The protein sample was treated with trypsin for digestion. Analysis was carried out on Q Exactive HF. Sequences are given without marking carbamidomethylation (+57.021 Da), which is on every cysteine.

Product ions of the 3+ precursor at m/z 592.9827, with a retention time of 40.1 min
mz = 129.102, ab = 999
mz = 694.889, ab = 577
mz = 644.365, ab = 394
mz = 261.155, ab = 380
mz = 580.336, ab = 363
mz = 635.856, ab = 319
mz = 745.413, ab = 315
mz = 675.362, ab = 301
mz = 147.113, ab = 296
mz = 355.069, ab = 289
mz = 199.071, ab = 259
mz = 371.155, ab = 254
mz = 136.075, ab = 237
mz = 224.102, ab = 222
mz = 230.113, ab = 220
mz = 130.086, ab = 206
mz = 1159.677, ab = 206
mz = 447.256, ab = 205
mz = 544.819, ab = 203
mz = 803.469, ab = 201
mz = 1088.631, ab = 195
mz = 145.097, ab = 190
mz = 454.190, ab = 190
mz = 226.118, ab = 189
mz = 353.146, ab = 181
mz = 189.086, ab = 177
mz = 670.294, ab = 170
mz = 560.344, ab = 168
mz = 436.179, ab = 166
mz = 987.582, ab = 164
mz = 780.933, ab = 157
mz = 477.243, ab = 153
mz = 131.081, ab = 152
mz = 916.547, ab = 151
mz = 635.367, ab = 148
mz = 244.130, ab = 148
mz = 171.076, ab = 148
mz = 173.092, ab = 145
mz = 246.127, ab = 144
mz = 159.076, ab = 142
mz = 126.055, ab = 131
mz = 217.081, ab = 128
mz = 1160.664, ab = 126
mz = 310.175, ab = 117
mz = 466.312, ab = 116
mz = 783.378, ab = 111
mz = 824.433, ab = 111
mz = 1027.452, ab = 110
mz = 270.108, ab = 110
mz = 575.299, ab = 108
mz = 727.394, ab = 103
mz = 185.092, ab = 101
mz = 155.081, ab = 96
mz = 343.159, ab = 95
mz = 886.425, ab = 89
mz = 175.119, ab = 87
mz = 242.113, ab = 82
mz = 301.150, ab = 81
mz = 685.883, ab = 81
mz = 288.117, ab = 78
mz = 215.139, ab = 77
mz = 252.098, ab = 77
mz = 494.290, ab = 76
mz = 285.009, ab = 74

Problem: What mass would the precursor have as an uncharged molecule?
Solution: The expression (m/z − 1.00728) × 3 evaluates to 1775.926 Da.

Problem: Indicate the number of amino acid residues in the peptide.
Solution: It contains 17 residues.

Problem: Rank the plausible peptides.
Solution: {"ESATTQATALKDISVNK": "99%"}

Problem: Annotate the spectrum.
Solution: 129.102 -> y1-H2O, 694.889 -> y13^2, 644.365 -> y12^2, 261.155 -> y2, 580.336 -> y11^2, 635.856 -> y12-NH3^2, 745.413 -> y14^2, 675.362 -> y6, 147.113 -> y1, 199.071 -> b2-H2O, 371.155 -> b4-H2O, 230.113 -> int(TQ), 130.086 -> y1-NH3, 1159.677 -> y11, 447.256 -> y4, 544.819 -> y10^2, 803.469 -> y7, 1088.631 -> y10, 145.097 -> int(AT-CO), 189.086 -> a2, 560.344 -> y5, 987.582 -> y9, 780.933 -> y15^2, 131.081 -> y2^2, 916.547 -> y8, 635.367 -> y12-H2O^2, 244.130 -> y2-NH3, 173.092 -> int(AT), 159.076 -> int(SA), 217.081 -> b2, 270.108 -> b3-H2O, 155.081 -> int(AT-H2O), 301.150 -> int(TQA), 685.883 -> y13-H2O^2, 288.117 -> b3, 494.290 -> y9^2

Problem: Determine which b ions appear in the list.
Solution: b2 and b3.

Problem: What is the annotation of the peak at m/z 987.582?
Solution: The ion y9 gives the peak at m/z 987.582; it corresponds to the last 9 residues (ALKDISVNK), charge 1+.